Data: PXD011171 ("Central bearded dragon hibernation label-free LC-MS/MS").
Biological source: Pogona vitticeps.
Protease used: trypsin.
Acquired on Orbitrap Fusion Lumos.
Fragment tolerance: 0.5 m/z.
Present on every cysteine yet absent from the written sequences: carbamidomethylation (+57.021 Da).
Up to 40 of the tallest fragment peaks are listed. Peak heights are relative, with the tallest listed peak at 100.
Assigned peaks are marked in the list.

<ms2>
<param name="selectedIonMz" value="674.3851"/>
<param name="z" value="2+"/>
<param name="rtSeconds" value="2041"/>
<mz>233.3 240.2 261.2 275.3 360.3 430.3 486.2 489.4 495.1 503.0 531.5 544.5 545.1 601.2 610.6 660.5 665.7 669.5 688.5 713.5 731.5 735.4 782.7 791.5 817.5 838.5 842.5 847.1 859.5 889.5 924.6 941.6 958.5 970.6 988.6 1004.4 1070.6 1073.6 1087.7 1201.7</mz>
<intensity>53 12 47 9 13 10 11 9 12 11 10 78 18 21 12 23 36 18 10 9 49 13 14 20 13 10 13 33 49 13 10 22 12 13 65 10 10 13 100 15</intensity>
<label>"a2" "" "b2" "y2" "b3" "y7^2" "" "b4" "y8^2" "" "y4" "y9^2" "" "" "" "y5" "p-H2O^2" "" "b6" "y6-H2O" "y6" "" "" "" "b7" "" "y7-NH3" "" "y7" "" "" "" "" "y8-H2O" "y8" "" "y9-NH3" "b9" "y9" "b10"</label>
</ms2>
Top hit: FIVEKAEQQKK - 99%
PTMs: none
Chemical formula: C61H102N16O18
Monoisotopic mass: 1346.7558 Da
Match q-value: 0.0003
Organism: Pogona vitticeps
Observed mass: 1346.756 Da
Order not shown by the fragments: F1-I2